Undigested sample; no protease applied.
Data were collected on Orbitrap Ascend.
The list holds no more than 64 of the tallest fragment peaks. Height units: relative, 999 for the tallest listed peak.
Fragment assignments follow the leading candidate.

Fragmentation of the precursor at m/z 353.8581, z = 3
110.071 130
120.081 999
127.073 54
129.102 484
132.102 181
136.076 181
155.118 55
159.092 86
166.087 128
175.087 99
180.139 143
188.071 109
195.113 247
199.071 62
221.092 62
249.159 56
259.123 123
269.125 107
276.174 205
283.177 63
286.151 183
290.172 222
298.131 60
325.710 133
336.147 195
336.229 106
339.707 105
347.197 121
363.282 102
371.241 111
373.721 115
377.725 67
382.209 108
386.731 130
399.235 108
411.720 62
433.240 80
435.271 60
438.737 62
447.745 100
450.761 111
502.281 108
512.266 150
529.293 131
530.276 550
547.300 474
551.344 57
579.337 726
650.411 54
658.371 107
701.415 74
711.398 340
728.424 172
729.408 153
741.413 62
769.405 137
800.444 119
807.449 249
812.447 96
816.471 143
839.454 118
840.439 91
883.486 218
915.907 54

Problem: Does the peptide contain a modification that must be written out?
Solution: Nope.

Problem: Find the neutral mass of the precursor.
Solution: Using (m/z − 1.00728) × 3, the mass is 1058.552 Da.

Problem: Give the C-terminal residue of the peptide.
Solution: F = phenylalanine.

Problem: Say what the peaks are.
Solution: 120.081 -> immonium F | 579.337 -> b5 | 807.449 -> b7 | 290.172 -> b5++ | 110.071 -> immonium H | 166.087 -> y1 | 371.241 -> b3 | 339.707 -> b6++ | 447.745 -> b8++ | 438.737 -> b8-H2O++ | 551.344 -> a5

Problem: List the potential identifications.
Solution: LTRAHVESF
Posterior probability: 99%